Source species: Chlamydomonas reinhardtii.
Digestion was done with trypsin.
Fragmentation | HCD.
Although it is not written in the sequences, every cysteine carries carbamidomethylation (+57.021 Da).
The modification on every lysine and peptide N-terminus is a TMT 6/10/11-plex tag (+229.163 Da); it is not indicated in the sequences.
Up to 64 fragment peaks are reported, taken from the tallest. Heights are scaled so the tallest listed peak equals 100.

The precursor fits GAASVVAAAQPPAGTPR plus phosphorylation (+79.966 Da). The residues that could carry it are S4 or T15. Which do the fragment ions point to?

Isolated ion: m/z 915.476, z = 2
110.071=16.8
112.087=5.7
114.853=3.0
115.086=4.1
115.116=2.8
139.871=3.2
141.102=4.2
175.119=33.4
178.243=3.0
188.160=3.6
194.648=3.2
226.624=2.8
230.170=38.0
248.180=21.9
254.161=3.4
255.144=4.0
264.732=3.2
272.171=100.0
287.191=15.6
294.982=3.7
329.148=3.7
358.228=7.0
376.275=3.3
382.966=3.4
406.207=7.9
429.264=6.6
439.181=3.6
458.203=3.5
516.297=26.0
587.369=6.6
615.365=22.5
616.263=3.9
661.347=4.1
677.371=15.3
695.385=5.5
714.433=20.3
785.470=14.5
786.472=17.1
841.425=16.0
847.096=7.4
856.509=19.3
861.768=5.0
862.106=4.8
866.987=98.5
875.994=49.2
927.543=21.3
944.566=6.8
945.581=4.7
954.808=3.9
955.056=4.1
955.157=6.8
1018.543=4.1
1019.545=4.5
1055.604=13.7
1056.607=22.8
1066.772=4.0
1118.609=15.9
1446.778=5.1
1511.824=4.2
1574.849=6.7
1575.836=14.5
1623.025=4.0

Localization to T15 is in line with b4 at 516.297, b5 at 615.365 and b9 at 927.543; localization to S4 is not. The location is T15: GAASVVAAAQPPAGT(ph)PR.

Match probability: 0.99
Peak labels: immonium R-NH3 112.087, y1 175.119, tag ion 230.170, y2-H2O 254.161, y2-NH3 255.144, y2 272.171, b1 287.191, b2 358.228, b3 429.264, b4 516.297, a5 587.369, b5 615.365, y7-H3PO4 677.371, b6 714.433, b7 785.470, b8 856.509, b9 927.543, y11-H3PO4 1018.543, y11-H3PO4+i 1019.545, b10 1055.604